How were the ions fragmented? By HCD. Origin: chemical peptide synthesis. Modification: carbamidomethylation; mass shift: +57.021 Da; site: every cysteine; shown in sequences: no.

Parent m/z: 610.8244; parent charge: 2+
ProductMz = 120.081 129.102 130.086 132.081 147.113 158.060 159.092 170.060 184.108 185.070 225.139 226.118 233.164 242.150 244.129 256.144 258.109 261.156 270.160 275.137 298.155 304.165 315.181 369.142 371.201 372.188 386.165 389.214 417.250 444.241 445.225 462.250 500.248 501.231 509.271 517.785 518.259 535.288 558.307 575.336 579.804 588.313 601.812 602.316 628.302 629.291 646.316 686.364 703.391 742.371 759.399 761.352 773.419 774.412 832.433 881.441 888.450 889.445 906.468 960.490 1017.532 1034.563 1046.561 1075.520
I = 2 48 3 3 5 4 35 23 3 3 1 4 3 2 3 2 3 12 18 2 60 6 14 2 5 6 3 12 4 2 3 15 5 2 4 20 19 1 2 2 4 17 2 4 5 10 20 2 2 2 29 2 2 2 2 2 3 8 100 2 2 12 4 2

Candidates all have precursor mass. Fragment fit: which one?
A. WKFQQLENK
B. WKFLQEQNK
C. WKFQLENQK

B, i.e. WKFLQEQNK. A count of matched b and y ions gives 9 for A, 15 for B and 11 for C.

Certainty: 0.99
Fragment ions: 147.113 [y1], 261.156 [y2], 389.214 [y3], 518.259 [y4], 646.316 [y5], 759.399 [y6], 906.468 [y7], 1034.563 [y8], 517.785 [y8++], 315.181 [b2], 462.250 [b3], 575.336 [b4], 703.391 [b5], 832.433 [b6], 960.490 [b7], 129.102 [y1-H2O], 130.086 [y1-NH3], 244.129 [y2-NH3], 372.188 [y3-NH3], 500.248 [y4-H2O], 501.231 [y4-NH3], 628.302 [y5-H2O], 629.291 [y5-NH3], 742.371 [y6-NH3], 371.201 [y6-H2O++], 888.450 [y7-H2O], 889.445 [y7-NH3], 1017.532 [y8-NH3], 509.271 [y8-NH3++], 298.155 [b2-NH3], 444.241 [b3-H2O], 445.225 [b3-NH3], 558.307 [b4-NH3], 686.364 [b5-NH3], 602.316 [precursor-NH3++], 242.150 [int. LQ], 258.109 [int. QE], 386.165 [int. QEQ], 120.081 [immonium F], 159.092 [immonium W]